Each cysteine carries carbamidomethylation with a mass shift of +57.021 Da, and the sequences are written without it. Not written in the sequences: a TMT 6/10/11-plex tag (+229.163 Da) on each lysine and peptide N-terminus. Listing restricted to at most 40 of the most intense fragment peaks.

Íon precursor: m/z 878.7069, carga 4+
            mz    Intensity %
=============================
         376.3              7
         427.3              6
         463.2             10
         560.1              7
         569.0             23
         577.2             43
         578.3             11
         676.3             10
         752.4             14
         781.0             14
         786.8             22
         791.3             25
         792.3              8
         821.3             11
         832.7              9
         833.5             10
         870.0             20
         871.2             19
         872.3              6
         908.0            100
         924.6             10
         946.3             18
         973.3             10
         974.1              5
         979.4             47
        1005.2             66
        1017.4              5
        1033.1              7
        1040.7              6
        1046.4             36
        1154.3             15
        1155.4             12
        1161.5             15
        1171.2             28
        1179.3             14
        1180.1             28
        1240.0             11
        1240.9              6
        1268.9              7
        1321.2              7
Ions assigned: 376.3 = y1; 463.2 = y2; 560.1 = y3-NH3; 577.2 = y3; 578.3 = y3 isotope; 676.3 = y4; 752.4 = y13 2+; 786.8 = y21 3+; 791.3 = y5; 792.3 = y5 isotope; 832.7 = b15 2+; 924.6 = y16 2+; 1005.2 = b18 2+; 1033.1 = y8; 1154.3 = b10; 1155.4 = b10 isotope; 1161.5 = b21 2+; 1179.3 = y21 2+; 1240.0 = b23 2+; 1268.9 = b24 2+; 1321.2 = y24 2+
Possible sequences: {"GPGLSTEPSVPDAQVSTRPSQSAGNADVNSK": "90%"}
Formula: C141[13C]8H245N41[15N]2O54
Monoisotopic mass: 3510.7956 Da
Precursor mass error: +0.8 ppm
Explained intensity: 45%
Backbone bonds with an ion: 12 of 30
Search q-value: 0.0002
Protein match: 28S rRNA (cytosine-C(5))-methyltransferase (Nop2, Q922K7)
Protein's organism: Mus musculus
Neutral mass: 3510.798 Da
Residues the ladder does not order: G1-E7, P8-V10, P11-V15, S16-R18, P19-Q21, S22-A23, N25-A26

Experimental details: The biological material was derived from Mus musculus. enzyme=trypsin. The peptide ions were fragmented by CID. Fragment tolerance: 0.5 m/z.